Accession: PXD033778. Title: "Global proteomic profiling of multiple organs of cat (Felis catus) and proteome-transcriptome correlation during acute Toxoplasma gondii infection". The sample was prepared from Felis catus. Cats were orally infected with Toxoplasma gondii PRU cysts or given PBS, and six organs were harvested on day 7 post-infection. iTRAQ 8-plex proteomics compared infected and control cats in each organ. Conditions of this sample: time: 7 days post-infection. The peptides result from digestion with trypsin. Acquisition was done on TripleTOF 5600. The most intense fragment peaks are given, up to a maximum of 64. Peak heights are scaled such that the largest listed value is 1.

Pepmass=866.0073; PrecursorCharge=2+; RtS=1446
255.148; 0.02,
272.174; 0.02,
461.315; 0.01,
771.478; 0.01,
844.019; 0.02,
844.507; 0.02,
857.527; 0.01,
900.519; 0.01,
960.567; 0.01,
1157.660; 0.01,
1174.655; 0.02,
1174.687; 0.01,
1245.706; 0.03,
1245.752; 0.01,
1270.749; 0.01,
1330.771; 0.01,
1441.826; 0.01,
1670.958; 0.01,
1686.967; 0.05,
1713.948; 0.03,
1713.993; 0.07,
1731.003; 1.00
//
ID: (+304.21)-RLQEETLAITPR
Probability correct: 0.90
Monoisotopic mass: 1729.9993 Da
Mass error: +0.4 ppm
Bonds covered: 6 of 11
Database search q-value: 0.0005
Source protein: Villin-1 (VIL1, A0ABI7YPH3)
Position in protein: 609-620
Protein's organism: Felis catus
Observed mass: 1730.000 Da
Order not fixed by the main ion series: L2-E4, T6-L7, I9-T10, P11-R12
Peak assignments: 255.148 = y2-17; 272.174 = y2; 461.315 = b1; 771.478 = y7; 900.519 = y8; 1157.660 = b7-17; 1174.687 = b7; 1245.706 = b8; 1441.826 = b10-18